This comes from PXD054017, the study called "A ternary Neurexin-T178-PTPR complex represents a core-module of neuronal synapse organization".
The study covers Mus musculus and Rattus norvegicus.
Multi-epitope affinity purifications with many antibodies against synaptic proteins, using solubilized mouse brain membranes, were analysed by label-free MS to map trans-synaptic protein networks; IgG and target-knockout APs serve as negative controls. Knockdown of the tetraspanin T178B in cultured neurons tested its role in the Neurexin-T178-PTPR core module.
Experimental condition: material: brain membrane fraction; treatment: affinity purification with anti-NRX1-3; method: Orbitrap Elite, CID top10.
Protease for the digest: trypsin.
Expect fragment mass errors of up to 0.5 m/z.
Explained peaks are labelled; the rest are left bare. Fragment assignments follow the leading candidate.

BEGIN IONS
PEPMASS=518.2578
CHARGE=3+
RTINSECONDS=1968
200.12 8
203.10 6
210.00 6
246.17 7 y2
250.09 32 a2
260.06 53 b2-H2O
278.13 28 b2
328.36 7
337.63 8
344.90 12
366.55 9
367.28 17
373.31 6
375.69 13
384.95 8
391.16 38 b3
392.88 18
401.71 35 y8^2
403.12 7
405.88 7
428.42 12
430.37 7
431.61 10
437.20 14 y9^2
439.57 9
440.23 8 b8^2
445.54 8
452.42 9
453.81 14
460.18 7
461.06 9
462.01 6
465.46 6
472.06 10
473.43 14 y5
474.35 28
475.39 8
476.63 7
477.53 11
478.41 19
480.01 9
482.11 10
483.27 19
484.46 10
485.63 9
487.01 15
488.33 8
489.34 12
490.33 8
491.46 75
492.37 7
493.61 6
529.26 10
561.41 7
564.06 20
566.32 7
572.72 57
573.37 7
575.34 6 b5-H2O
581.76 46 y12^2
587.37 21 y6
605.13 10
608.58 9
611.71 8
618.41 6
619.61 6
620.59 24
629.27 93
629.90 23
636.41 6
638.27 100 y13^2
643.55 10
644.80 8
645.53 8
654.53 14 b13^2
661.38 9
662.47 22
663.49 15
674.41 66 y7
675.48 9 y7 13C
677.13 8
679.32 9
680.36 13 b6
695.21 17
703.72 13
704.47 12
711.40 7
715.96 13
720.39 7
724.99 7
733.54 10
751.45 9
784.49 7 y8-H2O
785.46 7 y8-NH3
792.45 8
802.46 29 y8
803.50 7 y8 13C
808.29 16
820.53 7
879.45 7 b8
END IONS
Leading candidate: NYISN[Deamidated]SAQSNGAVVK
Confidence in the match: 95%
Modifications: deamidation on N5; Calculated mass: 1551.7529 Da; Matched intensity: 36%; Neutral mass: 1551.752 Da